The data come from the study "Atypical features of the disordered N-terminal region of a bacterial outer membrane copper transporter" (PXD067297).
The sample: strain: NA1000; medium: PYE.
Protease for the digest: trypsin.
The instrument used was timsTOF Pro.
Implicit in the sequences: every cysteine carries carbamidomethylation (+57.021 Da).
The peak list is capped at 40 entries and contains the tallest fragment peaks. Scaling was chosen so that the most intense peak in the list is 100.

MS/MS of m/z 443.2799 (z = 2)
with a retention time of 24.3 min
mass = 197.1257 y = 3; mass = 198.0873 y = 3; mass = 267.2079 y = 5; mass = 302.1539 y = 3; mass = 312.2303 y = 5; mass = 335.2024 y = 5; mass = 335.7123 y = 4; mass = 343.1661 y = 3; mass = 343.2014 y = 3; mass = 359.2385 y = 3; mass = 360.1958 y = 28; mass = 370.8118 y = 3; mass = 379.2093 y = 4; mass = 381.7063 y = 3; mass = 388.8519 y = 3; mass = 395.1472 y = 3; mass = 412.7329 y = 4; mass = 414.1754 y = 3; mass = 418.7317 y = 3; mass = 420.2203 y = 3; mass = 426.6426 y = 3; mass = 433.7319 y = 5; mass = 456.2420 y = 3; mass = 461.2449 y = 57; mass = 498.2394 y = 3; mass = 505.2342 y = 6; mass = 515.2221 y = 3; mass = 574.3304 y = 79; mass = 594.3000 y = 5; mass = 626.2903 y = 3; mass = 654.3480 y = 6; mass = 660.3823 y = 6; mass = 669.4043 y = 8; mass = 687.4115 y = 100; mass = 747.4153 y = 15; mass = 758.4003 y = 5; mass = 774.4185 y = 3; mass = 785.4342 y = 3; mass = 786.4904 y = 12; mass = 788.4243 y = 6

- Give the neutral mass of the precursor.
  884.545 Da, i.e. (m/z − 1.00728) × 2.

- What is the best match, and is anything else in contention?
  1. VVIITGAGR | 0.99

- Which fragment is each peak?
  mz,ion
312.2303,b3
335.2024,y7-H2O^2+
343.1661,y4-NH3
360.1958,y4
461.2449,y5
574.3304,y6
669.4043,y7-H2O
687.4115,y7
786.4904,y8

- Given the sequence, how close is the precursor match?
  Theory gives m/z 443.2795; the error is then +1.0 ppm.

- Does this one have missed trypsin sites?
  Zero.

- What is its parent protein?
  Enoyl-CoA hydratase (CCNA_00996, A0A0H3C8D1), residues 54 to 62.

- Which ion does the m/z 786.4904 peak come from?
  At m/z 786.4904 the ion is y8, which denotes the last 8 residues (VIITGAGR), charge 1+.